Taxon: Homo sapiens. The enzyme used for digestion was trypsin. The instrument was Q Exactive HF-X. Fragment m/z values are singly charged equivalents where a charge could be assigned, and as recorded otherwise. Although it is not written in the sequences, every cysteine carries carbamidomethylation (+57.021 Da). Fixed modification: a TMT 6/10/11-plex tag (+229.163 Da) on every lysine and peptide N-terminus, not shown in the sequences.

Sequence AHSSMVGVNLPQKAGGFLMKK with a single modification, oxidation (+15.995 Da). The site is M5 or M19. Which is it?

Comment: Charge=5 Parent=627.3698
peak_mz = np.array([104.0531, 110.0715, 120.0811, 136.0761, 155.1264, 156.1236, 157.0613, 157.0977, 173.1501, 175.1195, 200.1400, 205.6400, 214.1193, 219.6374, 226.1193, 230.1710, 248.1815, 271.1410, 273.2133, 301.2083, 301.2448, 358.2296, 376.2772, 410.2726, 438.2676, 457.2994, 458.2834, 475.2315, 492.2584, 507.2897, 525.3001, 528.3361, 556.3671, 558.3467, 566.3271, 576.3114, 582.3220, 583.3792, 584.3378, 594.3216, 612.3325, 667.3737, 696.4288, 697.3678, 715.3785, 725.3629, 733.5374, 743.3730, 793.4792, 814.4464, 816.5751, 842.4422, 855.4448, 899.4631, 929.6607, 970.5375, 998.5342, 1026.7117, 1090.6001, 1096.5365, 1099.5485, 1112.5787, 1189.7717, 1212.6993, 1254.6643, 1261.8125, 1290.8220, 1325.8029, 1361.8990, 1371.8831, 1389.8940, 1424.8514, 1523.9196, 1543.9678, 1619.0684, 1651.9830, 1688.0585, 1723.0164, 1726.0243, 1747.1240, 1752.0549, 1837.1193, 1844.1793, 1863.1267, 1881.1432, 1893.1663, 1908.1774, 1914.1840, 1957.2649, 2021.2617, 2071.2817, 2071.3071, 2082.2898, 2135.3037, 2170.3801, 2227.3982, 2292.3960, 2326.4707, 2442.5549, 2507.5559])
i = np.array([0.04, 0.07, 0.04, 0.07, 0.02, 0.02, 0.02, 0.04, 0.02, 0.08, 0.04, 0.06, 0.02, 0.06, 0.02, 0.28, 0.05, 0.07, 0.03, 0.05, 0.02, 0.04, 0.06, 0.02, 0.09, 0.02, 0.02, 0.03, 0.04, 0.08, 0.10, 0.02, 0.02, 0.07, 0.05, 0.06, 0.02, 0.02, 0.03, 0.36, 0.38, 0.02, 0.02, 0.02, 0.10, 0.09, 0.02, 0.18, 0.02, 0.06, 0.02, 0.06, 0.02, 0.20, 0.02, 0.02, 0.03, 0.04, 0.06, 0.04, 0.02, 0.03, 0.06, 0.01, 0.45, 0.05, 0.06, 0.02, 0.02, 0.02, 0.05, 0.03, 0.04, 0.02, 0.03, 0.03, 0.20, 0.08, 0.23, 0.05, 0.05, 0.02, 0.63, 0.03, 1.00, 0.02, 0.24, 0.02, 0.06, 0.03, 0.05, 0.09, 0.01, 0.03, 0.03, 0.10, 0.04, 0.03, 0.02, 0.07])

The ion evidence from b5 at 743.3730, b7 at 899.4631 and y11 at 1908.1774 matches a modified M19 and not a modification on M5. The modified residue is M19: AHSSMVGVNLPQKAGGFLM(ox)KK.

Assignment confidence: 99%
What each peak is:
* 104.05 = immonium M
* 110.07 = immonium H
* 120.08 = immonium F
* 219.64 = b2++
* 230.17 = whole tag
* 271.14 = internal-GVN
* 273.21 = a1
* 301.21 = b1
* 376.28 = y1
* 410.27 = a2
* 438.27 = b2
* 507.29 = b3-H2O
* 525.30 = b3
* 583.38 = internal-PQK
* 584.34 = a4
* 594.32 = b4-H2O
* 612.33 = b4
* 715.38 = a5
* 725.36 = b5-H2O
* 733.54 = y2
* 743.37 = b5
* 814.45 = a6
* 816.58 = y3-CH4SO
* 842.44 = b6
* 899.46 = b7
* 929.66 = y4-CH4SO
* 970.54 = a8
* 998.53 = b8
* 1112.58 = b9
* 1261.81 = y8-CH4SO
* 1325.80 = y8
* 1619.07 = y9-CH4SO
* 1747.12 = y10-CH4SO
* 1844.18 = y11-CH4SO
* 1908.18 = y11
* 1957.26 = y12-CH4SO
* 2021.26 = y12
* 2071.31 = y13-CH4SO
* 2135.30 = y13
* 2170.38 = y14-CH4SO
* 2227.40 = y15-CH4SO
* 2326.47 = y16-CH4SO